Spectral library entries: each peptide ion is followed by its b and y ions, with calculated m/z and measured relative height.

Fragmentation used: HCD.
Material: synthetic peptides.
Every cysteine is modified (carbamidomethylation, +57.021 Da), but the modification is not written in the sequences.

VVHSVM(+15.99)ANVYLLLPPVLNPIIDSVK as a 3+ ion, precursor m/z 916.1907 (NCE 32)
147.113	6	y1
427.713	6	b8++
477.247	27	b9++
558.779	18	b10++
597.858	8	y11++
615.321	13	b11++
646.385	100	y12++
669.339	3	b6
771.461	15	y7
854.419	12	b8
885.504	5	y8
953.487	32	b9
998.588	6	y9
1097.656	3	y10
1116.551	28	b10
1194.709	13	y11
1229.635	23	b11
1291.762	87	y12
1342.719	13	b12
1455.803	7	b13

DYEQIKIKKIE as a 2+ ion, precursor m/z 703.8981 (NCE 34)
148.060	30	y1
261.145	68	y2
279.098	100	b2
379.760	1	y6++
389.239	54	y3
408.140	71	b3
436.302	2	y7++
500.332	9	y8++
517.334	40	y4
536.199	58	b4
564.853	26	y9++
573.830	29	b9++
630.372	54	b10++
646.385	16	y10++
649.283	22	b5
758.513	36	y6
777.378	3	b6
871.598	15	y7
890.462	25	b7
999.656	7	y8
1018.557	7	b8
1128.699	7	y9
1146.652	5	b9

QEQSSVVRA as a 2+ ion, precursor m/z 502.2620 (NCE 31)
246.156	29	y2
258.108	15	b2
345.224	28	y3
444.293	45	y4
457.738	28	b8++
531.325	61	y5
618.357	85	y6
746.416	100	y7

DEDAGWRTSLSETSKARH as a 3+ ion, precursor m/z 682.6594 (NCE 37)
156.077	100	y1
245.077	28	b2
360.104	19	b3
383.215	9	y3
511.310	8	y4
598.342	15	y5
699.390	13	y6
808.419	19	y14++
828.432	9	y7
843.937	17	y15++
901.451	18	y16++
915.464	14	y8
1018.422	6	b9
1131.506	4	b10